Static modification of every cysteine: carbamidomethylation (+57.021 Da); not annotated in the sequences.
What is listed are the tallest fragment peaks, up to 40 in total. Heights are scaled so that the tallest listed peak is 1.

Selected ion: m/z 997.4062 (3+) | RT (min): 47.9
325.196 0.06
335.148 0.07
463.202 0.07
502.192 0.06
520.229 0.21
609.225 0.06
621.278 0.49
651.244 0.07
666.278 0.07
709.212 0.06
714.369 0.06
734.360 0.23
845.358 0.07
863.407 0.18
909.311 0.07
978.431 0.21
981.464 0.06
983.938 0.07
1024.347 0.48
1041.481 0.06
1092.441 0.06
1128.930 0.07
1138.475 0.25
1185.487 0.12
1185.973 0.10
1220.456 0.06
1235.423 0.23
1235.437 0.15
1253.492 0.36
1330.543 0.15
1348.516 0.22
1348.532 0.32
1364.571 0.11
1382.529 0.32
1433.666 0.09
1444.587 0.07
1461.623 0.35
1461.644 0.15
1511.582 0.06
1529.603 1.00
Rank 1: KCDCSGNSDPNLIFEDCDEITGQCR
Estimated confidence: 0.99
Elemental formula: C117H184N36O48S4
Mass error: +0.7 ppm
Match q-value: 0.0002
Measured neutral mass: 2989.197 Da
Order not fixed by the main ion series: K1-S8, P10-N11, C24-R25
Fragment matches: [(1529.603, "y12"), (621.278, "y5"), (1024.347, "b9"), (1253.492, "y10"), (1461.623, "b13"), (1348.532, "b12"), (1382.529, "y11"), (1138.475, "y9"), (734.360, "y6"), (520.229, "y4"), (978.431, "y8"), (863.407, "y7"), (1235.437, "b11"), (1185.487, "b20++"), (1444.587, "b13-NH3"), (909.311, "b8"), (335.148, "y2"), (463.202, "y3"), (1128.930, "b19++"), (983.938, "y16++"), (609.225, "b11-H2O++"), (1511.582, "y12-H2O")]

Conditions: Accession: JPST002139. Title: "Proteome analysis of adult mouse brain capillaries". Sample: Mus musculus. Recorded for this sample: time: adult. Enzyme used for proteolysis: trypsin. Spectra were acquired on TripleTOF 5600.